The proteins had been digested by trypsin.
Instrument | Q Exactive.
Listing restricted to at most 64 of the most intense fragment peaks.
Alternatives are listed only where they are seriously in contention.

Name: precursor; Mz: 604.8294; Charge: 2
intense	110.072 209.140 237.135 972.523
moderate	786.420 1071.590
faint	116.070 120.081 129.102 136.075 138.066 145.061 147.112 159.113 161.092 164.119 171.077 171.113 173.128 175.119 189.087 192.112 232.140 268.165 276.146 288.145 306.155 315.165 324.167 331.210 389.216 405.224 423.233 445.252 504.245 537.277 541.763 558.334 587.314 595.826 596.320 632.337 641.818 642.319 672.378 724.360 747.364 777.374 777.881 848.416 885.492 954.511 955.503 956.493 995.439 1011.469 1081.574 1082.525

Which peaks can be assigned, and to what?
  175.119 y1 +R
  232.140 y2 +G
  331.210 y3 +V
  445.252 y4 +N
  558.334 y5 +L
  672.378 y6 +N
  786.420 y7 +N
  885.492 y8 +V
  972.523 y9 +S
  1071.590 y10 +V
  237.135 b2 +HV
  324.167 b3 +S
  423.233 b4 +V
  537.277 b5 +N
  954.511 y9-H2O
  955.503 y9-NH3
  306.155 b3-H2O
  405.224 b4-H2O
  209.140 a2
  595.826 p-H2O++
  596.320 p-NH3++
  110.072 immonium H

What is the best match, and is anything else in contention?
  HVSVNNLNVGR [0.99]

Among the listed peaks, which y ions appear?
y1, y2, y3, y4, y5, y6, y7, y8, y9 and y10.

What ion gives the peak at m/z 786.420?
The signal at m/z 786.420 is annotated y7: the last 7 residues (NNLNVGR), charge 1+.

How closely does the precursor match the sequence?
Since the calculated m/z is 604.8284, the error works out to +1.7 ppm.